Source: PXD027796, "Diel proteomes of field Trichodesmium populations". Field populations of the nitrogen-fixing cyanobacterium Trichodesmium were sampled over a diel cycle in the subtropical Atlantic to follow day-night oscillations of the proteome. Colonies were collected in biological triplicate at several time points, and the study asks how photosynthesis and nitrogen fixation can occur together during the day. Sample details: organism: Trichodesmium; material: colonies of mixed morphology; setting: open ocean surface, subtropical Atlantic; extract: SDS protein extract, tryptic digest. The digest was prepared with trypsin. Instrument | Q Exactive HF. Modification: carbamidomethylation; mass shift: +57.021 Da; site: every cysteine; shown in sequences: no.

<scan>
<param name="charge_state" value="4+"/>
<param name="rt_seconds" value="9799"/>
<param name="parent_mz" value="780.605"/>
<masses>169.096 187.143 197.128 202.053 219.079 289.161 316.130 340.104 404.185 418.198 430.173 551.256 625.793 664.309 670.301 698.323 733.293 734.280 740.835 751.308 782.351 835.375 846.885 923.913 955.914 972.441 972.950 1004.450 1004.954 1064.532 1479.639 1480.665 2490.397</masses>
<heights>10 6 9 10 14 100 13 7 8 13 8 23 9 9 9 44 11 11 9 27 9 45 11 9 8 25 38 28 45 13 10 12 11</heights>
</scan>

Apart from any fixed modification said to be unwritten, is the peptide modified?
Yes, this peptide has oxidation on M2 and oxidation on M13.

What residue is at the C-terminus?
R (arginine).

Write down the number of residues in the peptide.
27 residues in total.

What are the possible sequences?
AM[Oxidation]FNDGVLTFPAM[Oxidation]NVNDADTKHFFDNR [confident]

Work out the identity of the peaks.
289.16 [y2 +NR], 404.19 [y3 +D], 551.26 [y4 +F], 698.32 [y5 +F], 835.38 [y6 +H], 418.20 [y6²⁺], 1064.53 [y8 +TK], 625.79 [y10²⁺ +AD], 1479.64 [y12 +ND], 846.89 [y14²⁺ +NV], 955.91 [y16²⁺ +AM[Oxidation]], 1004.45 [y17²⁺ +P], 219.08 [b2 +AM[Oxidation]], 751.31 [b7], 733.29 [b7-H2O], 734.28 [b7-NH3], 169.10 [internal PA], 316.13 [internal PAM[Oxidation]], 430.17 [internal PAM[Oxidation]N], 1004.95 [y17²⁺ 13C]

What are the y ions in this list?
y2, y3, y4, y5, y6, y8, y10, y12, y14, y16 and y17.

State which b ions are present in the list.
b2 and b7.

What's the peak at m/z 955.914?
m/z 955.914 is assigned as y16²⁺, that is, the last 16 residues (AMNVNDADTKHFFDNR), charge 2+.